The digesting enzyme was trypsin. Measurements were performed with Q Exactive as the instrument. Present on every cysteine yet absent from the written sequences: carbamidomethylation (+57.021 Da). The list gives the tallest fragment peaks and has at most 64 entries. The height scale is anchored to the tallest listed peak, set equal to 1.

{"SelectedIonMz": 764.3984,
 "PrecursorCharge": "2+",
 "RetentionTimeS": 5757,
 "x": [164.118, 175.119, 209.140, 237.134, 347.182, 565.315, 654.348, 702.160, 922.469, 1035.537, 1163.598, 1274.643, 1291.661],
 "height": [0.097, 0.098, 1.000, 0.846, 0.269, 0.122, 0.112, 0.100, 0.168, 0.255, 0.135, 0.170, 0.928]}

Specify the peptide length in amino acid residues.
It contains 12 residues.

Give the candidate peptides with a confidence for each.
HVQQLVEENYLR
ID confidence: very strong, 99%

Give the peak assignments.
* 175.119 = y1
* 209.140 = a2
* 237.134 = b2
* 347.182 = b3-H2O
* 565.315 = y4
* 922.469 = y7
* 1035.537 = y8
* 1163.598 = y9
* 1274.643 = y10-NH3
* 1291.661 = y10